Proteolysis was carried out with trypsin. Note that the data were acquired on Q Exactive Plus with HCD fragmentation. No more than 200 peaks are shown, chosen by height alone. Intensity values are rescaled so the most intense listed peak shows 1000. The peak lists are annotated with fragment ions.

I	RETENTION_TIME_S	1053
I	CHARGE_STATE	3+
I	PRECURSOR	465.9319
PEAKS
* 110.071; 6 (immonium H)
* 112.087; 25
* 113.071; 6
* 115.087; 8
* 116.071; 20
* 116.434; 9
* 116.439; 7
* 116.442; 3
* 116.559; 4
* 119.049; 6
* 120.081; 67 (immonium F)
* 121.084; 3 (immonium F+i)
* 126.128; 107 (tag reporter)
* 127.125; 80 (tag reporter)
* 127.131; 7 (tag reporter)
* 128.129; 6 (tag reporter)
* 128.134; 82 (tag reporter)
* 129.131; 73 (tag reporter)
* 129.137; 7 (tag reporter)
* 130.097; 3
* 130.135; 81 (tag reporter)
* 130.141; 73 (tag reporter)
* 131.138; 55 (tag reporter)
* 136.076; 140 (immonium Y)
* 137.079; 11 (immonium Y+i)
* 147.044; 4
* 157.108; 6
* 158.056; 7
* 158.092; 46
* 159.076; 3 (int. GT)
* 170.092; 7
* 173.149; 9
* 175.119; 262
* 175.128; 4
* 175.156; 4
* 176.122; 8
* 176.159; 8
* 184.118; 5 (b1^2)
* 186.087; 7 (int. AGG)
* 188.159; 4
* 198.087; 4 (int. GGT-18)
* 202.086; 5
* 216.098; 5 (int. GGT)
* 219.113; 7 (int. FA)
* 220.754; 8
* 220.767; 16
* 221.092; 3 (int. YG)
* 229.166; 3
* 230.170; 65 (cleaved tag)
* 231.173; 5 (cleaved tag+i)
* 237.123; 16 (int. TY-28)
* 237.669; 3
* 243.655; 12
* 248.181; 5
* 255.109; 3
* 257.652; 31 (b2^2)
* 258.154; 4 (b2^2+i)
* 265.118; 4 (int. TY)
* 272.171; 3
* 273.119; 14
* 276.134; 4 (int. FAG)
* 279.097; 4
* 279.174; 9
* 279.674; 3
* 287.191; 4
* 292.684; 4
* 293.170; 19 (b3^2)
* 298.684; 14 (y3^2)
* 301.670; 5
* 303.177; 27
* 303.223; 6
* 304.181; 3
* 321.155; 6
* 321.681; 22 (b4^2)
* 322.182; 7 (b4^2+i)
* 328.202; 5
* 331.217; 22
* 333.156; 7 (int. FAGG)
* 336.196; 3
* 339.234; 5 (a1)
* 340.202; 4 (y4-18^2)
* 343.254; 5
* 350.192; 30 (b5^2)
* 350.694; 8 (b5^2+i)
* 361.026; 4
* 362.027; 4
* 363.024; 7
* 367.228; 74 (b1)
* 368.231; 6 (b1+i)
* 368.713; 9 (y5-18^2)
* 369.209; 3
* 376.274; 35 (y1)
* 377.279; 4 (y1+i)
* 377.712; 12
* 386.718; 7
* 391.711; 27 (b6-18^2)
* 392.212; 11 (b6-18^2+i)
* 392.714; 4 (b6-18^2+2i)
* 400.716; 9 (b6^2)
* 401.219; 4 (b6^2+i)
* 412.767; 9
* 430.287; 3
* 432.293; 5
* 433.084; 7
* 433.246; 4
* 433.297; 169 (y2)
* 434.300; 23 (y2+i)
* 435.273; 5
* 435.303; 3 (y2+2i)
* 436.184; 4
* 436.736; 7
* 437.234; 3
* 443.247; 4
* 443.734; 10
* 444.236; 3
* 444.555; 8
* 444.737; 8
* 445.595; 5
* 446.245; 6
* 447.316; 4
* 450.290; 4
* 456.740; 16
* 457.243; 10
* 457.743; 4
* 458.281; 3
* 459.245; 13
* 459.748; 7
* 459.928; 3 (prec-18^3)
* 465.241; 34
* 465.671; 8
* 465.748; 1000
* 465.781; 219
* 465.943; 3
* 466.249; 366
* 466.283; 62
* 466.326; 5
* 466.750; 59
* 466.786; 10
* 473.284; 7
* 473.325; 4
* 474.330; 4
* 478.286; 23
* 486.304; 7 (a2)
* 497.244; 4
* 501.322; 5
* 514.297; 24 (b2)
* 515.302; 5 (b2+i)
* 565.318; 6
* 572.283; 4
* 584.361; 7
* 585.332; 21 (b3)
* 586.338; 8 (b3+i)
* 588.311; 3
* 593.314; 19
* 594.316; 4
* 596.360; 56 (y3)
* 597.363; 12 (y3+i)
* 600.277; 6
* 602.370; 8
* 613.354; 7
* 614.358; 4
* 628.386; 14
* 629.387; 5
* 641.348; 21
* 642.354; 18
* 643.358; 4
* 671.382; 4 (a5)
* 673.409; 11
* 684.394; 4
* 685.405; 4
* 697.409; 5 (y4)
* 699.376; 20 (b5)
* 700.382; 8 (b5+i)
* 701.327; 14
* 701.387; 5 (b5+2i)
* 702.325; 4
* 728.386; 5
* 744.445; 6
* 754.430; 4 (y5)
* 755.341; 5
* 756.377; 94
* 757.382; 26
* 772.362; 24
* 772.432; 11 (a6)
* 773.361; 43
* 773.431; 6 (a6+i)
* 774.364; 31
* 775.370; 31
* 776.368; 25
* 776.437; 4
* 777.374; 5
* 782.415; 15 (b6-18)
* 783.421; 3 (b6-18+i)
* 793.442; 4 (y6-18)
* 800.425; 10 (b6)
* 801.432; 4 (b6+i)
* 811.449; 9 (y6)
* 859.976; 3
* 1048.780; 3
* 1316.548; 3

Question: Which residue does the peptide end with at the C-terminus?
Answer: Lysine [K].

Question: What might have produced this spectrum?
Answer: {"(tmt)-HFAGGTYGK(tmt)": "very strong, 99%"}
Likely interfering peptide: (tmt)-LVADGAR (2+), giving 175.119 y1 | 303.177 y3 | 588.311 y6 | 628.386 b4 | 685.405 b5